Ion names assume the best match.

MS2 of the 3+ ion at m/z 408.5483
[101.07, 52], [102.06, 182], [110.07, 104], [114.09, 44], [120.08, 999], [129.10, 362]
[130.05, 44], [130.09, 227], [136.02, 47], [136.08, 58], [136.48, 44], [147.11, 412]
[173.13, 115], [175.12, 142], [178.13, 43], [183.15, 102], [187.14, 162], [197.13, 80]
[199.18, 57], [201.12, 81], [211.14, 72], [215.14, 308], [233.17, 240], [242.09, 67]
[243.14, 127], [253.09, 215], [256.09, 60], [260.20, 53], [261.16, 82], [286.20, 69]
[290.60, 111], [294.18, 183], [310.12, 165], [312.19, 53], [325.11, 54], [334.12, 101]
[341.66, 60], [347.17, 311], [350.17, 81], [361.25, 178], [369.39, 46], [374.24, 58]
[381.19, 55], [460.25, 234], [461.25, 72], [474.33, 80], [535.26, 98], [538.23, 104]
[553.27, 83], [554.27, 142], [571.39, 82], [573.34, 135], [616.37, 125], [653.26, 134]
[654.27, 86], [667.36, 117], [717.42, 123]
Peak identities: 147.11 [y_1], 260.20 [y_2], 361.25 [y_3], 474.33 [y_4], 571.39 [y_5], 286.20 [y_5++], 253.09 [b_2], 310.12 [b_3], 538.23 [b_5], 653.26 [b_6], 129.10 [y_1-H2O], 130.09 [y_1-NH3], 294.18 [int. PLT-H2O], 312.19 [int. PLT], 102.06 [immonium E], 110.07 [immonium H]
ID: DHGVEDPLTLK (near certain, 99%)
Modifications: none
Molecular formula: C53H86N14O19
Calculated monoisotopic mass: 1222.6194 Da
Mass error: +3.0 ppm
Intensity explained: 34%
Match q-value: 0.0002
Protein: Small ribosomal subunit protein uS17m (MRPS17, Q03246)
Neutral mass: 1222.623 Da

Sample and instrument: Species of origin: Saccharomyces cerevisiae. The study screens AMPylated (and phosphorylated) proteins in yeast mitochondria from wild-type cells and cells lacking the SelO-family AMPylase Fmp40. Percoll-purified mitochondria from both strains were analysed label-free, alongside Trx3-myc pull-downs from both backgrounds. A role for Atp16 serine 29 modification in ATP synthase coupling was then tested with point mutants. Peptides were produced with trypsin as the protease. Note that fragmentation was by HCD.